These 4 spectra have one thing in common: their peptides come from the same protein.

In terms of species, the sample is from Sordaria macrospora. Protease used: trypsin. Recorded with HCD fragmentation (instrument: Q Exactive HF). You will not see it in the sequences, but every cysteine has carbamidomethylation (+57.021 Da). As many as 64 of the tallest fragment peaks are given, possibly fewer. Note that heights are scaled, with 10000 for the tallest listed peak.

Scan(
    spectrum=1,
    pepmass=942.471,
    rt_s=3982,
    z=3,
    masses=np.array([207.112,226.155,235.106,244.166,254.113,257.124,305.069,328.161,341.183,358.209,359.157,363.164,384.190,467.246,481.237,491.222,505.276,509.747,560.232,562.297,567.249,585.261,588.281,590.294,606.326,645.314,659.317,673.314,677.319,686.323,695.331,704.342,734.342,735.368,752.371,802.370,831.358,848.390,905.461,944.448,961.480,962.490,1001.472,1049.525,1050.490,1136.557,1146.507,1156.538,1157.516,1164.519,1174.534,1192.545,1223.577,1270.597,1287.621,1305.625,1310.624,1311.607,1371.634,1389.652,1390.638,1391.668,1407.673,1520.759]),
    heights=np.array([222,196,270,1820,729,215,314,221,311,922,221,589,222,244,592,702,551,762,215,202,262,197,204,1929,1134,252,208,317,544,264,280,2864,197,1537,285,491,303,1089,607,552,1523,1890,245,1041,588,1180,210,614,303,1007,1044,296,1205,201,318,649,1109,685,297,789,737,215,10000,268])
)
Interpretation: YAQQVSGNIGSSLIPSSSSGGIETFNPK
Reliability: 0.99
Annotation:
207.112 a2
226.155 y2-H2O
235.106 b2
244.166 y2
257.124 QQ internal
328.161 AQQ internal
341.183 y3-NH3
358.209 y3
359.157 PSSS internal
363.164 b3
491.222 b4
505.276 y4
562.297 a5
590.294 b5
606.326 y5
659.317 b6-H2O
677.319 b6
695.331 y14-H2O 2+
704.342 y14 2+
734.342 b7
735.368 y6
752.371 y15-NH3 2+
831.358 b8-NH3
848.390 b8
905.461 y8
944.448 b9-NH3
961.480 b9
962.490 y9
1001.472 b10-NH3
1049.525 y10
1136.557 y11
1174.534 b12-H2O
1192.545 b12
1223.577 y12
1287.621 b13-H2O
1305.625 b13
1310.624 y13
1389.652 y14-H2O
1390.638 y14-NH3
1407.673 y14
1520.759 y15

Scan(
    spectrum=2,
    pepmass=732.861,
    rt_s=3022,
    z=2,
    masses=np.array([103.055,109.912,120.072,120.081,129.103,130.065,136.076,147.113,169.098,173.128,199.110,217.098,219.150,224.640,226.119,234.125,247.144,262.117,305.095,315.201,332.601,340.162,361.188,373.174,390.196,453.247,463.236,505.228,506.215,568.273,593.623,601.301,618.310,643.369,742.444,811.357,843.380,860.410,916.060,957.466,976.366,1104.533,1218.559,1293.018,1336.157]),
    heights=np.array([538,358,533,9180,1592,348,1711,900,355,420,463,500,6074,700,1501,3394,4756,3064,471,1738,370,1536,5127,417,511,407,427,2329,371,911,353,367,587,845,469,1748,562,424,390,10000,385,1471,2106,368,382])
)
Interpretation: VFNFPQNIDQDK
Reliability: 0.99
Annotation:
120.081 immonium F
129.103 y1-H2O
147.113 y1
219.150 a2
226.119 PQ internal
234.125 FN-CO internal
247.144 b2
262.117 FN internal
340.162 PQN internal
361.188 b3
373.174 y3-NH3
390.196 y3
453.247 PQNI internal
505.228 y4
568.273 PQNID internal
618.310 y5
843.380 y7-NH3
860.410 y7
957.466 y8
1104.533 y9

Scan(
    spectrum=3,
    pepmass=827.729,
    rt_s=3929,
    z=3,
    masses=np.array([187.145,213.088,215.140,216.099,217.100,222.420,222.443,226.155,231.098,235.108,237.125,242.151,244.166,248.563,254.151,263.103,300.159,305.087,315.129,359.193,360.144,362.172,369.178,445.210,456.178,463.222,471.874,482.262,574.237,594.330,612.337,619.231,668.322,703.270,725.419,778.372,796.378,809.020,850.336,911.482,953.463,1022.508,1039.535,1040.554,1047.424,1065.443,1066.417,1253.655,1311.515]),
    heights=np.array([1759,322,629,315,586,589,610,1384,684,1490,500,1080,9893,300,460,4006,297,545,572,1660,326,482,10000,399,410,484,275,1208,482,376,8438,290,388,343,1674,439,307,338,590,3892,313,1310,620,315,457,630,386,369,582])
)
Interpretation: FDVTEEENTYTLQGELPGVDPK
Reliability: 0.99
Annotation:
187.145 TL-CO internal
213.088 DP internal
215.140 TL internal
216.099 NT internal
226.155 y2-H2O
231.098 TE internal
235.108 a2
242.151 LQ internal
244.166 y2
254.151 PGV internal
263.103 b2
315.129 QGE internal
359.193 y3
362.172 b3
369.178 PGVD internal
445.210 b4-H2O
463.222 b4
594.330 y6-H2O
612.337 y6
725.419 y7
850.336 b7
911.482 y9
1022.508 y10-NH3
1039.535 y10
1047.424 b9-H2O
1065.443 b9

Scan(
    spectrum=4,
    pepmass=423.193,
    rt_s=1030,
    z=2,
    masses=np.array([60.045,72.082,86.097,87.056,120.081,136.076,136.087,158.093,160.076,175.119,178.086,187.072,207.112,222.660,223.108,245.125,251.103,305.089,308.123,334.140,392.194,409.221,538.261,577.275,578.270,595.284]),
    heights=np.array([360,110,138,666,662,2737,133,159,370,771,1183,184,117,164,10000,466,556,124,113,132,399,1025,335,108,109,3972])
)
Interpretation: SYGEFSR
Reliability: 0.98
Annotation:
60.045 a1
120.081 immonium F
136.076 immonium Y
158.093 y1-NH3
175.119 y1
187.072 GE internal
223.108 a2
245.125 y2-NH3
251.103 b2
308.123 b3
334.140 GEF internal
392.194 y3-NH3
409.221 y3
538.261 y4
577.275 y5-H2O
595.284 y5

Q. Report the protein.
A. SHSP domain-containing protein (SMACR_09240, A0A8S8ZPG0).

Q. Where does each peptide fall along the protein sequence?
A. YAQQVSGNIGSSLIPSSSSGGIETFNPK (34-61), FDVTEEENTYTLQGELPGVDPK (62-83), SYGEFSR (161-167), VFNFPQNIDQDK (168-179).

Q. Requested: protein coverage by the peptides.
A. Coverage = 69/208 residues = 33%.